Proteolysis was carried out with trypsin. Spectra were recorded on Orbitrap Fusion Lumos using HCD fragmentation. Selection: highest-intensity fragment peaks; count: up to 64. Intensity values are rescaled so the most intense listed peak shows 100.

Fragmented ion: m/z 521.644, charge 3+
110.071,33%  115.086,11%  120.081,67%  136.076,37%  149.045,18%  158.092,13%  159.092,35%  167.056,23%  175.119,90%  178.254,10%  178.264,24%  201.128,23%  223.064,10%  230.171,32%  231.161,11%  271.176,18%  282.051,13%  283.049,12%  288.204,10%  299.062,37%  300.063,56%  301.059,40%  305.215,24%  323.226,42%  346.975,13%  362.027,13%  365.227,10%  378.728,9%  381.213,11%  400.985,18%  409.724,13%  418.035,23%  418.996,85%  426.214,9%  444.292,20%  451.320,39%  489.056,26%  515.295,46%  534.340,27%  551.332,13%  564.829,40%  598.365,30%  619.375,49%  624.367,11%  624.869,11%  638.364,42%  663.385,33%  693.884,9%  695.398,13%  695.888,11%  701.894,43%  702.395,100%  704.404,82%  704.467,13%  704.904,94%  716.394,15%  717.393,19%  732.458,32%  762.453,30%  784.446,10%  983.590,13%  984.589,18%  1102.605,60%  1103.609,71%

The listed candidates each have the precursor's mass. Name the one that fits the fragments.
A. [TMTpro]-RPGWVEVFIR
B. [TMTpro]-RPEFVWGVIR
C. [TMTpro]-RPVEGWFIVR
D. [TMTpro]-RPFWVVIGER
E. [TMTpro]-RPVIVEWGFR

Answer: A

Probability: 0.99
Fragment annotation:
m/z 175.119: y1
m/z 1103.609: y9 13C
m/z 120.081: imm(F)
m/z 1102.605: y9
m/z 515.295: b6^2
m/z 638.364: b8^2
m/z 564.829: b7^2
m/z 159.092: imm(W)
m/z 663.385: y5
m/z 762.453: y6
m/z 598.365: b3-NH3
m/z 534.340: y4
m/z 305.215: cleaved tag
m/z 271.176: y2-NH3
m/z 158.092: y1-NH3
m/z 231.161: b1^2
m/z 784.446: b4-NH3
m/z 288.204: y2